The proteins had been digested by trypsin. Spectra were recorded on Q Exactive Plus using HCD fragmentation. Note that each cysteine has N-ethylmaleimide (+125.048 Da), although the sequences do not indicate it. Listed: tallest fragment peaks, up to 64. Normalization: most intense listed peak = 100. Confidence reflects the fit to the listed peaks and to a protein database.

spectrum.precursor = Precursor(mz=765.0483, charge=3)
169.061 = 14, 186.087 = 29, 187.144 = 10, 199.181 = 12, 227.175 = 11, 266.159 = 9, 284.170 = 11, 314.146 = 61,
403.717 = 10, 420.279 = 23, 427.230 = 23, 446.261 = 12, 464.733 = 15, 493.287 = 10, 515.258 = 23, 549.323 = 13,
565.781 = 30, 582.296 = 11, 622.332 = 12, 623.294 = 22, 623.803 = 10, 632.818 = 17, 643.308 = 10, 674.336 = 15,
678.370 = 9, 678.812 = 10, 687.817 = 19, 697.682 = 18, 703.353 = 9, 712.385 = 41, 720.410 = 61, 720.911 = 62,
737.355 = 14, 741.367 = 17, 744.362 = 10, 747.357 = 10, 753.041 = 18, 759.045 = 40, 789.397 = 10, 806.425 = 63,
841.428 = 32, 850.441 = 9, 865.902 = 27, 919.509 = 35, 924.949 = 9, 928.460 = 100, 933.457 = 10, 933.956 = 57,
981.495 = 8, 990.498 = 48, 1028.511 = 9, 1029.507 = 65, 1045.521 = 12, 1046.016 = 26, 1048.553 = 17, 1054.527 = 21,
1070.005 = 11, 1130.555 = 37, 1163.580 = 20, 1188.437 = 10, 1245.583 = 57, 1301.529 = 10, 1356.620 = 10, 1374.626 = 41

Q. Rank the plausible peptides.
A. ANQIK[Label:13C(6)15N(2)]DQIEDTTSEYEK[Label:13C(6)15N(2)]EK[Label:13C(6)15N(2)], 0.99

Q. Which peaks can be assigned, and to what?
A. 169.06 b2-17, 186.09 b2, 266.16 y2-18, 284.17 y2, 314.15 b3, 403.72 b7^2, 420.28 y3, 427.23 b4, 464.73 y7^2, 493.29 int QIK[Label:13C(6)15N(2)]D, 515.26 y8^2, 549.32 y4, 565.78 y9^2, 582.30 b10^2, 623.29 y10^2, 632.82 b11^2, 674.34 b12-18^2, 678.37 b6, 678.81 y11-18^2, 687.82 y11^2, 703.35 y17^3, 712.39 y5, 741.37 y18^3, 744.36 y12^2, 759.05 prec-18^3, 789.40 b7-17, 806.43 b7, 841.43 y6, 865.90 y14^2, 919.51 b8, 924.95 y15-18^2, 928.46 y7, 933.96 y15^2, 981.50 y16-18^2, 990.50 y16^2, 1029.51 y8, 1045.52 y17-18^2, 1046.02 y17-17^2, 1048.55 b9, 1054.53 y17^2, 1070.01 b18^2, 1130.56 y9, 1163.58 b10, 1245.58 y10, 1356.62 y11-18, 1374.63 y11